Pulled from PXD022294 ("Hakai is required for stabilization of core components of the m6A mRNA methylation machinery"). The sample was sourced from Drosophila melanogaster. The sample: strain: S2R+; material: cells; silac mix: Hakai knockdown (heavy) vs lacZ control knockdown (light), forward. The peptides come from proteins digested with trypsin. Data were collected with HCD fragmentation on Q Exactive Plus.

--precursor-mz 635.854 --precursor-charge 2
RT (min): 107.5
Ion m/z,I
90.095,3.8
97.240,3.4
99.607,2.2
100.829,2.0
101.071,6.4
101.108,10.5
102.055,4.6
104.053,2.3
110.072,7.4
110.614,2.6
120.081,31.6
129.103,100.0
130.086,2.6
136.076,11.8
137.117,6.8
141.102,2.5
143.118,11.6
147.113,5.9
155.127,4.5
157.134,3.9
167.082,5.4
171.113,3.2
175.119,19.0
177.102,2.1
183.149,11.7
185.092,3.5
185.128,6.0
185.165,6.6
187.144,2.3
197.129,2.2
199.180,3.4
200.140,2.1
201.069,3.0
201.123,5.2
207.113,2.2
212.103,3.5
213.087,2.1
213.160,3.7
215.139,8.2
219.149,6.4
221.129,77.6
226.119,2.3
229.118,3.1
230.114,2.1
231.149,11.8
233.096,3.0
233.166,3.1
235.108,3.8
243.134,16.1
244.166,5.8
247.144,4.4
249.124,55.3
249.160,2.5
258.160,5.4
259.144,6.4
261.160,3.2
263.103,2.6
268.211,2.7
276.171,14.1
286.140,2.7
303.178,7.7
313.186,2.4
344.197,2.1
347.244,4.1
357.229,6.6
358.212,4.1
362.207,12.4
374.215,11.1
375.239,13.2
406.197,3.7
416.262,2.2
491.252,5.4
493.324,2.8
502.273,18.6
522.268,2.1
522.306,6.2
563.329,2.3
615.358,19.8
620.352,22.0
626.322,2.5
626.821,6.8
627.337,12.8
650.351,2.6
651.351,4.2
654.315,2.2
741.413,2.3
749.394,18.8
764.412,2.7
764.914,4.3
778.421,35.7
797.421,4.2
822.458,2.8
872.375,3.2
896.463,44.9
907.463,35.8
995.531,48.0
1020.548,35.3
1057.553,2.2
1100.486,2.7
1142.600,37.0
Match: KFVFEGFLQR
Match probability: 0.99
Not ruled out: none
Formula: C62H91N15O14
Calculated monoisotopic mass: 1269.6870 Da
Precursor neutral mass: 1269.693 Da
Residues the ladder does not order: none
Explained peaks:
ion	m/z
immonium Q	101.071
a1	101.108
immonium E	102.055
immonium F	120.081
y1	175.119
b2-H2O	258.160
b2-NH3	259.144
b2	276.171
y2	303.178
a3	347.244
b3-H2O	357.229
b3-NH3	358.212
b3	375.239
y3	416.262
b4	522.306
y4	563.329
y5	620.352
precursor-NH3²⁺	627.337
b5	651.351
y6	749.394
y7	896.463
y8	995.531
y9	1142.600
Probable co-eluting peptide: TFLEYLQAQR [z=2] - b2 249.124, b3 362.207, y3 374.215, b4 491.252, y4 502.273, y5 615.358, b5 654.315, y6 778.421, y7 907.463, y8 1020.548